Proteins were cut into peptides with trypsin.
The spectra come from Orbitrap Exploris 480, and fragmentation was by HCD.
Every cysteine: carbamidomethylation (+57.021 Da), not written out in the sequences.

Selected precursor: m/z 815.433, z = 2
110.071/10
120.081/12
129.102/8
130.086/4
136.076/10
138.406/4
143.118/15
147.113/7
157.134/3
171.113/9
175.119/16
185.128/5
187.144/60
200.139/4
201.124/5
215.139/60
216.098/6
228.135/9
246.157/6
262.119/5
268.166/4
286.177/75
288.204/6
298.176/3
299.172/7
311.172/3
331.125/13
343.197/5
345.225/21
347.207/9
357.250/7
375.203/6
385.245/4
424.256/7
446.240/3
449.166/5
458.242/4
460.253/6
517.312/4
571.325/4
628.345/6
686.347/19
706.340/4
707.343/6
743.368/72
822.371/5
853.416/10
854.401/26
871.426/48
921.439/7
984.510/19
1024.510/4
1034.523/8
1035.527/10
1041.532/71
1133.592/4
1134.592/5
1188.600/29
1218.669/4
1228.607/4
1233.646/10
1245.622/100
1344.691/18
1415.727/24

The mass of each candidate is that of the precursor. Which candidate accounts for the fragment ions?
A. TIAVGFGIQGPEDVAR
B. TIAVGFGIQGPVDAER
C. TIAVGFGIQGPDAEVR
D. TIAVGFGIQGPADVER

TIAVGFGIQGPEDVAR (A).

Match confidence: confident, 99%
Assignments: [(120.08, "immonium F"), (143.12, "int(AV-CO)"), (157.13, "int(IA-CO)"), (171.11, "int(AV)"), (175.12, "y1"), (185.13, "int(IA)"), (187.14, "a2"), (215.14, "b2"), (228.14, "int(AVG)"), (246.16, "y2"), (262.12, "int(GFG)"), (268.17, "b3-H2O"), (286.18, "b3"), (299.17, "int(GIQ)"), (345.23, "y3"), (357.25, "a4"), (375.20, "int(AVGF)"), (385.25, "b4"), (424.26, "b5-H2O"), (446.24, "int(FGIQ)"), (460.25, "y4"), (571.33, "b6-H2O"), (628.35, "b7-H2O"), (686.35, "y6"), (743.37, "y7"), (853.42, "y8-H2O"), (854.40, "y8-NH3"), (871.43, "y8"), (984.51, "y9"), (1024.51, "y10-NH3"), (1041.53, "y10"), (1188.60, "y11"), (1245.62, "y12"), (1344.69, "y13"), (1415.73, "y14")]